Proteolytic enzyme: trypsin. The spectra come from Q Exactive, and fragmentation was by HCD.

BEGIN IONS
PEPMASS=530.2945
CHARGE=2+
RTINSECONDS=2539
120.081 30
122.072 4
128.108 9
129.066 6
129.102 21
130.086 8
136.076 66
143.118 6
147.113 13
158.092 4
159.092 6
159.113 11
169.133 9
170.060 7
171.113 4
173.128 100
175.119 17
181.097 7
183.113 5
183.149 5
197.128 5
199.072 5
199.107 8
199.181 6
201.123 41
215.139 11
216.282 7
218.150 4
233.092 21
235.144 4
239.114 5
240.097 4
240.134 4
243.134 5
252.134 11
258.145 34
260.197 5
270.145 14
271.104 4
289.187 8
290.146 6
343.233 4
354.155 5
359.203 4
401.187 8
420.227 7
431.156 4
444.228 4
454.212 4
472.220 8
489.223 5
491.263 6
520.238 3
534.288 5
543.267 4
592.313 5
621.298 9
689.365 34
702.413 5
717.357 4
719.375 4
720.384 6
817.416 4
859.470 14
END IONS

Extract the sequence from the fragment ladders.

Given a precursor m/z of 530.2945 and a charge of 2+, the neutral mass equals 1058.574 Da.

y fragments, read from the C-terminus, starting with one water and one proton (19.018):
y1 147.113: +128.095 = K
y2 218.150: +71.037 = A
y3 289.187: +71.037 = A
y4 420.227: +131.040 = M
y5 491.263: +71.036 = A
y6 592.313: +101.050 = T
y7 689.365: +97.052 = P
y9 859.470: +170.105 = perhaps A + V, or G + L/I (order unknown)
Remaining mass between the last y ion and MH+: 200.11 = perhaps L/I + S, or T + V (order unknown)

b ladder as read from the N-terminus, with a proton (1.007) as the base:
b2 201.123: +200.116 = perhaps L/I + S, or T + V (order unknown)
b3 258.145: +57.022 = G

The complement of y 689.365 lies 113.08 from b 258.145: L/I

Putting the steps together: {200.116}GLPTAMAAK. This is not a full sequence. L is written for L/I.

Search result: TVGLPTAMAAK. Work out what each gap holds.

The gap of 200.116 is TV, calculated 200.116.
Calculated mass 1058.579 Da; observed 1058.574 Da.

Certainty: 99%
Fragment matches:
129.10,y(1)-H2O
130.09,y(1)-NH3
143.12,GL-CO internal
147.11,y(1)
171.11,GL internal
173.13,a(2)
181.10,PT-H2O internal
183.11,b(2)-H2O
199.11,PT internal
201.12,b(2)
218.15,y(2)
240.13,b(3)-H2O
252.13,PTA-H2O internal
258.15,b(3)
270.15,PTA internal
289.19,y(3)
401.19,PTAM internal
420.23,y(4)
472.22,PTAMA internal
491.26,y(5)
592.31,y(6)
689.37,y(7)
859.47,y(9)